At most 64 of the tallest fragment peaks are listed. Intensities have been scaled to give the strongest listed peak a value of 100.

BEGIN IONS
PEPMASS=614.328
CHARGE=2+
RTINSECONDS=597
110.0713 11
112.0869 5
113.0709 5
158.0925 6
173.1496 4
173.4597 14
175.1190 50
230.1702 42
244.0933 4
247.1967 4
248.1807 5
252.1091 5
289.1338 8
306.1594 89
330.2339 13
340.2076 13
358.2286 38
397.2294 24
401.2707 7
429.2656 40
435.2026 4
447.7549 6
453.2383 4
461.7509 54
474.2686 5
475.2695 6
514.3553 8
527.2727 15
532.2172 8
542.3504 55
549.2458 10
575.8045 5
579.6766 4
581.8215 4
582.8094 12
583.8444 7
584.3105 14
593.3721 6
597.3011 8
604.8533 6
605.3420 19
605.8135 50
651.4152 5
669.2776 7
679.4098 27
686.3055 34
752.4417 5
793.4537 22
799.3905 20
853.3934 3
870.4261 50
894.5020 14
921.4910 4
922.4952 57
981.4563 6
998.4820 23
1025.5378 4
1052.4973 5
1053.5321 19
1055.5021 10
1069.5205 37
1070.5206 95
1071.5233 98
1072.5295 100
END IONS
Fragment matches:
y1 +R: 175.1190
y2 +M: 306.1594
y3 +E: 435.2026
y4 +N: 549.2458
y5 +H: 686.3055
y6 +I: 799.3905
y7 +A: 870.4261
b1 +[TMT6plex]-Q: 358.2286
b2 +A: 429.2656
b3 +I: 542.3504
b4 +H: 679.4098
b4^2+: 340.2076
b5 +N: 793.4537
b5^2+: 397.2294
b6 +E: 922.4952
b6^2+: 461.7509
b7 +M: 1053.5321
b7^2+: 527.2727
y1-NH3: 158.0925
y2-NH3: 289.1338
y4-NH3: 532.2172
y5-NH3: 669.2776
y7-NH3: 853.3934
b6-NH3^2+: 453.2383
a1: 330.2339
a2: 401.2707
a3: 514.3553
a4: 651.4152
a6: 894.5020
a7: 1025.5378
p-NH3^2+: 605.8135
internal-NE: 244.0933
internal-HN: 252.1091
imm. H: 110.0713
imm. R-NH3: 112.0869
tag ion: 230.1702
Peptide: [TMT6plex]-QAIHNEMR (99%)
Modifications: a TMT 6/10/11-plex tag on the N-terminus
Formula: C48[13C]4H87N16[15N]O15S
Intensity explained: 62%
Cleavages seen: 7 of 7
Protein's organism: Homo sapiens
Peptide ends: one end was not made by the enzyme
Order taken from the database: none

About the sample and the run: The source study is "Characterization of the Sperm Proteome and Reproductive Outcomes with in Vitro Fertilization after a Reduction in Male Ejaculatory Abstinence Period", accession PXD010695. Sample source (organism): Homo sapiens. Conditions of this sample: material: sperm from semen; clinical group: normal. The peptides come from proteins digested with trypsin. The peptide ions were fragmented by HCD; the mass spectrometer was Orbitrap Fusion.